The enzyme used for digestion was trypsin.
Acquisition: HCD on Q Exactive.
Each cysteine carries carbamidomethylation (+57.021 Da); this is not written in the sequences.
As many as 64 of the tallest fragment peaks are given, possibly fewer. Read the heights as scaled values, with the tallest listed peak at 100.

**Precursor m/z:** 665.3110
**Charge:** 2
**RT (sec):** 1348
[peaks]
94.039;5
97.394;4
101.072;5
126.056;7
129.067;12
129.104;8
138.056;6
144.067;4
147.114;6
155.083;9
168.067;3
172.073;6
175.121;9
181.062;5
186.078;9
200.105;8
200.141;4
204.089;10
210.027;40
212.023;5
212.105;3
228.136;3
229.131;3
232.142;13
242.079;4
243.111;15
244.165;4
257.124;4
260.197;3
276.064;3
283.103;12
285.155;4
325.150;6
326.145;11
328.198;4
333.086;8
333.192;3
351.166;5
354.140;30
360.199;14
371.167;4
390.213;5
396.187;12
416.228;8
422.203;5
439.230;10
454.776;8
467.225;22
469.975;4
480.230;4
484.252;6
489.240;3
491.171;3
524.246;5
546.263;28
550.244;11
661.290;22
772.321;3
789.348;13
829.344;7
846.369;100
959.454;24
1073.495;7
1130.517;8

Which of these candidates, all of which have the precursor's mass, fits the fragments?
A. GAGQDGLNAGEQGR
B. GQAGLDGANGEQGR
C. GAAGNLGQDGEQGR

C; GAAGNLGQDGEQGR. Matched b and y ions: 6 for A, 7 for B and 17 for C.

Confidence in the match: 99%
Peaks accounted for: a2 at 101.072, b2 at 129.067, GN internal at 172.073, y1 at 175.121, b3 at 200.105, NL-CO internal at 200.141, NL internal at 228.136, a4 at 229.131, y2 at 232.142, AGN internal at 243.111, b4 at 257.124, GNL internal at 285.155, b5-NH3 at 354.140, y3 at 360.199, b5 at 371.167, b6-NH3 at 467.225, y9++ at 480.230, b6 at 484.252, y4 at 489.240, b7-NH3 at 524.246, y5 at 546.263, y6 at 661.290, y7-NH3 at 772.321, y7 at 789.348, y8-NH3 at 829.344, y8 at 846.369, y9 at 959.454, y10 at 1073.495, y11 at 1130.517